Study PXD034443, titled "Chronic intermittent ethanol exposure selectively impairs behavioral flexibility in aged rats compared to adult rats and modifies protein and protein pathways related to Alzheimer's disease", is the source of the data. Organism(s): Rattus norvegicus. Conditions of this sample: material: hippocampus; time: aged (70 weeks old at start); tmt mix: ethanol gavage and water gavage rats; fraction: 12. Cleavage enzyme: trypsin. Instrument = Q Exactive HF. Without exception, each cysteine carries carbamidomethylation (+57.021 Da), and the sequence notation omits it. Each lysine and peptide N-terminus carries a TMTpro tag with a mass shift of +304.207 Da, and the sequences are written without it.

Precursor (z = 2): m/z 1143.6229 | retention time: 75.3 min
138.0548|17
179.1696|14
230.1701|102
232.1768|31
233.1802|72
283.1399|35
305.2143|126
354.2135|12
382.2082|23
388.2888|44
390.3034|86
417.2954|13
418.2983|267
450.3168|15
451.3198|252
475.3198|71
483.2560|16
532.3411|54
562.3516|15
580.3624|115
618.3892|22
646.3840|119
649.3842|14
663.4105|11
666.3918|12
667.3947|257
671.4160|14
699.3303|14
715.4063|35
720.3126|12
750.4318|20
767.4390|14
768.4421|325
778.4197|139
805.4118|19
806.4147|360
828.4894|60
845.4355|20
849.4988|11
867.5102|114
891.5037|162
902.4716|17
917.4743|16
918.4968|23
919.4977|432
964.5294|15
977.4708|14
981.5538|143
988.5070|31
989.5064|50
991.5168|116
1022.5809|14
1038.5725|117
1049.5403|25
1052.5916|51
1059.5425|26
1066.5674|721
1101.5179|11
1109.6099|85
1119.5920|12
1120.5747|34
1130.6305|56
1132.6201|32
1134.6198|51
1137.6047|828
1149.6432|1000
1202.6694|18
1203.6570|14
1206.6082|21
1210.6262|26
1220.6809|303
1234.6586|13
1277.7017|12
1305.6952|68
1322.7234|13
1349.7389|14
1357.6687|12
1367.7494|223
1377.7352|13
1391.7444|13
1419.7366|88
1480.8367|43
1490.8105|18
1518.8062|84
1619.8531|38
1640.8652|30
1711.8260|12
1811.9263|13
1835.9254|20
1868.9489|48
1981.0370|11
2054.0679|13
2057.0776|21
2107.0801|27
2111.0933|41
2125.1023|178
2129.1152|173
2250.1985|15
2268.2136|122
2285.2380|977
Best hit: LGGNCIFAPANVTSEK [99%]
Elemental formula: C88[13C]14H166N22[15N]4O30S; Error: -1.0 ppm; Bond coverage: 15 of 15; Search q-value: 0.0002
Peak annotations:
283.1399,int PAN
305.2143,tag ion
382.2082,int PANV
390.3034,a1
418.2983,b1
451.3198,y1
475.3198,b2
483.2560,int PANVT
532.3411,b3
562.3516,y2-H2O
580.3624,y2
618.3892,a4
646.3840,b4
649.3842,y3-H2O
667.3947,y3
750.4318,y4-H2O
768.4421,y4
778.4197,a5
806.4147,b5
849.4988,y5-H2O
867.5102,y5
891.5037,a6
902.4716,b6-NH3
919.4977,b6
964.5294,y6-NH3
981.5538,y6
1038.5725,a7
1049.5403,b7-NH3
1052.5916,y7
1066.5674,b7
1109.6099,a8
1119.5920,b8-H2O
1120.5747,b8-NH3
1132.6201,y8-NH3
1134.6198,prec-H2O(2+)
1137.6047,b8
1149.6432,y8
1202.6694,y9-H2O
1203.6570,y9-NH3
1220.6809,y9
1234.6586,b9
1277.7017,a10
1305.6952,b10
1349.7389,y10-H2O
1367.7494,y10
1391.7444,a11
1419.7366,b11
1480.8367,y11
1490.8105,a12
1518.8062,b12
1619.8531,b13
1640.8652,y12
1811.9263,y14
1835.9254,b15
1868.9489,y15